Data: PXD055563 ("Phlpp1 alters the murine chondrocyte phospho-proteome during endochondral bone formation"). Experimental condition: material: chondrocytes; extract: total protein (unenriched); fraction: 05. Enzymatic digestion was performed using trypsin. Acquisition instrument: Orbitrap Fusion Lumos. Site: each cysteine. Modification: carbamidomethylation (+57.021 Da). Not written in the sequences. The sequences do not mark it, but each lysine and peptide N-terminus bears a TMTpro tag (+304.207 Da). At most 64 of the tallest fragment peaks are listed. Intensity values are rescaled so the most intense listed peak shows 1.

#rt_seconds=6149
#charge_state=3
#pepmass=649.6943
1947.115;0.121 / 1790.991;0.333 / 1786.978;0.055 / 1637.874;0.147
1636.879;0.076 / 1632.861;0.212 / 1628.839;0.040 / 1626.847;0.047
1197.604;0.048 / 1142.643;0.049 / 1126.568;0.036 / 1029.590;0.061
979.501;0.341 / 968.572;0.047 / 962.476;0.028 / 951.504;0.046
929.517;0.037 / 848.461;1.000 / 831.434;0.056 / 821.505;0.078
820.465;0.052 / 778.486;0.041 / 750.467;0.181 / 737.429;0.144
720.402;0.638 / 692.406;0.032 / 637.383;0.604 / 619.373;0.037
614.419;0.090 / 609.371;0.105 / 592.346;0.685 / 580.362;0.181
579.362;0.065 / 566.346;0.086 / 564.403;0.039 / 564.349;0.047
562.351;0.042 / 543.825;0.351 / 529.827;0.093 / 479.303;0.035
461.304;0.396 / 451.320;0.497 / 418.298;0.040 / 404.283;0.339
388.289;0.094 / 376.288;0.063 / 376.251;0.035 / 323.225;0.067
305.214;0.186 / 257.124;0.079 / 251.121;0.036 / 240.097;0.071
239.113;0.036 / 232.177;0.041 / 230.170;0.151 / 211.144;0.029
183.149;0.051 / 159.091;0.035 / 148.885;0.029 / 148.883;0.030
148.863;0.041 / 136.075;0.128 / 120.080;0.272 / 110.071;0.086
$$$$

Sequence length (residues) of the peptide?
12 amino acid residues.

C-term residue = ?
Lysine, K.

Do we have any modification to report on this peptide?
Modifications to report: none.

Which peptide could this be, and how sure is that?
VGMQQMFALGEK
P(correct): 0.99

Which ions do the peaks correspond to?
120.080 [immonium F], 257.124 [int. QQ], 305.214 [cleaved tag], 376.288 [a1], 404.283 [b1], 451.320 [y1], 461.304 [b2], 562.351 [y2-H2O], 564.349 [a3], 580.362 [y2], 592.346 [b3], 619.373 [y3-H2O], 637.383 [y3], 692.406 [a4], 720.402 [b4], 750.467 [y4], 820.465 [a5], 821.505 [y5], 831.434 [b5-NH3], 848.461 [b5], 951.504 [a6], 962.476 [b6-NH3], 968.572 [y6], 979.501 [b6], 1126.568 [b7], 1197.604 [b8]